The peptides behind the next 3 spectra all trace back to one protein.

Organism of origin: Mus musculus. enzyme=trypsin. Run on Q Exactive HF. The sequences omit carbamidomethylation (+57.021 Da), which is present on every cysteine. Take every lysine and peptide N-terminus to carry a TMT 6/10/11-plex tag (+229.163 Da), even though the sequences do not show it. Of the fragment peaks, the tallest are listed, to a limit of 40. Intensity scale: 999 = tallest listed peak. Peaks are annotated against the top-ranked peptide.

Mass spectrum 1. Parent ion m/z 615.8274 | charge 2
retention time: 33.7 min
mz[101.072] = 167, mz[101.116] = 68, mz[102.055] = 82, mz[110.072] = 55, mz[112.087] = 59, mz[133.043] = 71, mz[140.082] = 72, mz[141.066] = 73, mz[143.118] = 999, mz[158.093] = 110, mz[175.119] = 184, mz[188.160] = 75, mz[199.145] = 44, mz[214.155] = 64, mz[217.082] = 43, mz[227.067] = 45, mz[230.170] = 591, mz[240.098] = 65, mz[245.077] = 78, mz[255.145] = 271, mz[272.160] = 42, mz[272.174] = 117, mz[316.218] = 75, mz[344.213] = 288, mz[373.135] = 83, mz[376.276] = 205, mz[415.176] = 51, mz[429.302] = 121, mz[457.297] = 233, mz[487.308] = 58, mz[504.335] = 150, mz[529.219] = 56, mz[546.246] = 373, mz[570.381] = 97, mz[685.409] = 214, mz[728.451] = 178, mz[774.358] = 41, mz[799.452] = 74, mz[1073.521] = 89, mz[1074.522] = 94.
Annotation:
* 112.087 = imm R-17
* 133.043 = imm C(cam)
* 158.093 = y1-17
* 175.119 = y1
* 230.170 = whole tag
* 255.145 = y2-17
* 272.174 = y2
* 316.218 = a1
* 344.213 = b1
* 415.176 = y3-17
* 429.302 = a2
* 457.297 = b2
* 529.219 = y4-17
* 546.246 = y4
* 570.381 = b3
* 685.409 = b4
* 774.358 = y6
* 799.452 = b5
Candidate peptides:
- NILDNCPR - near certain

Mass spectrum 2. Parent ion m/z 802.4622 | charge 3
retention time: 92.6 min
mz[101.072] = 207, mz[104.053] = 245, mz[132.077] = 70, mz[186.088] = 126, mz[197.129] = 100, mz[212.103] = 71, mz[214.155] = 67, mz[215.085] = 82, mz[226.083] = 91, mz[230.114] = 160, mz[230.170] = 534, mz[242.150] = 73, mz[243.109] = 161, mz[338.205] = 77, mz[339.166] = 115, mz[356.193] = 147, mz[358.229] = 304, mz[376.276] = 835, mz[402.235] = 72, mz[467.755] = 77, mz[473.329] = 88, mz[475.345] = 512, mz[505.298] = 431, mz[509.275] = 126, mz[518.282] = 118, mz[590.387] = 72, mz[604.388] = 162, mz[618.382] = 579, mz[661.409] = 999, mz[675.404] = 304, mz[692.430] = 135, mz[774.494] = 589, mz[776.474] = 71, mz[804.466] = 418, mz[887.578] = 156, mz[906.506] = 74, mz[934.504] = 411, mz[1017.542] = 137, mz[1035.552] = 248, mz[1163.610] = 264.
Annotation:
* 101.072 = imm Q
* 104.053 = imm M
* 186.088 = GQ internal
* 212.103 = TQ-18 internal
* 214.155 = QL-28 internal
* 230.114 = TQ internal
* 230.170 = whole tag
* 242.150 = QL internal
* 243.109 = NQ internal
* 356.193 = QLN internal
* 358.229 = b1
* 376.276 = y1
* 475.345 = y2
* 505.298 = b2
* 590.387 = a3
* 604.388 = y3
* 618.382 = b3
* 661.409 = y4
* 675.404 = b4
* 774.494 = y5
* 887.578 = y6
* 906.506 = a6
* 934.504 = b6
* 1017.542 = b7-18
* 1035.552 = b7
* 1163.610 = b8
Candidate peptides:
- QFLGQMTQLNQLLGEVK - near certain

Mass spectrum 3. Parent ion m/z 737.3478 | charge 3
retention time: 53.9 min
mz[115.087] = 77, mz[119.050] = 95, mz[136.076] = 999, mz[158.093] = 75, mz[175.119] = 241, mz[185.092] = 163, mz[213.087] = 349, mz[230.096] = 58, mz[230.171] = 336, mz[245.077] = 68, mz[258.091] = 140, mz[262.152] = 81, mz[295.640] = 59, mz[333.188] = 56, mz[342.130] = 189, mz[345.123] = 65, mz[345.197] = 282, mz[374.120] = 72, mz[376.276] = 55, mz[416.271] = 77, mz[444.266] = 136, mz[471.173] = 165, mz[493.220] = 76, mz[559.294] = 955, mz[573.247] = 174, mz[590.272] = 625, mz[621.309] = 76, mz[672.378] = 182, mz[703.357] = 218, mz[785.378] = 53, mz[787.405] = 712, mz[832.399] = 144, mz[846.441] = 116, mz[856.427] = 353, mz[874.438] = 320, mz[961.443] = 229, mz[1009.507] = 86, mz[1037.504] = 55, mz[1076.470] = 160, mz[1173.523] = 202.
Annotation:
* 136.076 = imm Y
* 158.093 = y1-17
* 175.119 = y1
* 185.092 = PD-28 internal
* 213.087 = PD internal
* 230.096 = PC-28 internal
* 230.171 = whole tag
* 245.077 = DE internal
* 258.091 = PC internal
* 295.640 = y5^2+
* 333.188 = y3
* 342.130 = PDE internal
* 345.123 = PCS internal
* 345.197 = b1
* 374.120 = DEE internal
* 416.271 = a2
* 444.266 = b2
* 471.173 = PDEE internal
* 493.220 = y4
* 559.294 = b3
* 573.247 = y5-17
* 590.272 = y5
* 672.378 = b4
* 703.357 = y6
* 787.405 = b5
* 832.399 = y7
* 846.441 = a6
* 856.427 = b6-18
* 874.438 = b6
* 961.443 = y8
* 1009.507 = a7
* 1037.504 = b7
* 1076.470 = y9
* 1173.523 = y10
Candidate peptides:
- DVDIDSYPDEELPCSAR - near certain

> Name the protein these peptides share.
Thrombospondin-4 (Thbs4, Q9Z1T2).

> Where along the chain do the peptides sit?
QFLGQMTQLNQLLGEVK (224-240), DVDIDSYPDEELPCSAR (466-482), NILDNCPR (579-586).

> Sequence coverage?
4%, that is 42 of 963 residues.